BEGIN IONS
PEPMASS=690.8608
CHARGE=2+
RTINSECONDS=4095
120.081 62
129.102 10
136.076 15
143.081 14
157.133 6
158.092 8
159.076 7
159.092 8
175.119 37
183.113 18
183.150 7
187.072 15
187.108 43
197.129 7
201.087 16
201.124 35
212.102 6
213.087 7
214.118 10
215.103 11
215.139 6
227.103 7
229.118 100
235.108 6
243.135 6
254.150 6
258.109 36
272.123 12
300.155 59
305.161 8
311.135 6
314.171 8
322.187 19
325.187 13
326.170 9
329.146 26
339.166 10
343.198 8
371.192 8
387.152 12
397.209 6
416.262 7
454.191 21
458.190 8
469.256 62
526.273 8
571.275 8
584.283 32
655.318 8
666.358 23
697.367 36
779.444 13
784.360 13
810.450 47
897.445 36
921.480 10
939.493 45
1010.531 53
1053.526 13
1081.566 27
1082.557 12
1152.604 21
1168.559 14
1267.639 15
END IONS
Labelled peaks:
m/z 120.081: immonium F
m/z 143.081: int. AA
m/z 158.092: y1-NH3
m/z 159.076: int. DA-CO
m/z 175.119: y1
m/z 187.072: int. DA
m/z 201.087: int. AE
m/z 201.124: a2
m/z 214.118: int. AAA
m/z 215.139: int. EL-CO
m/z 229.118: b2
m/z 243.135: int. EL
m/z 258.109: int. DAA
m/z 272.123: int. AAE
m/z 300.155: b3
m/z 305.161: y2-NH3
m/z 314.171: int. AEL
m/z 322.187: y2
m/z 329.146: int. DAAA
m/z 343.198: a4
m/z 371.192: b4
m/z 469.256: y3
m/z 571.275: b6
m/z 584.283: y4
m/z 697.367: y5
m/z 810.450: y6
m/z 921.480: y7-H2O
m/z 939.493: y7
m/z 1010.531: y8
m/z 1081.566: y9
m/z 1152.604: y10
m/z 1267.639: y11
Best match: IDAAAELIDFFR - 0.99
Formula: C64H97N15O19 | Calculated mass: 1379.7085 Da | Precursor mass error: -1.1 ppm | Share of listed intensity explained: 69% | Species: Mus musculus | Neutral mass: 1379.707 Da | Termini: one end was not made by the enzyme

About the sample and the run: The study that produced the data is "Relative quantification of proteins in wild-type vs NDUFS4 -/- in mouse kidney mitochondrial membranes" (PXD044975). Sample species: Mus musculus. Sample details: material: kidney mitochondrial membranes; genotype: wild type; health: healthy; time: age 4-5 weeks. Peptides were produced with trypsin as the protease. Instrument and fragmentation method: Q Exactive HF, HCD.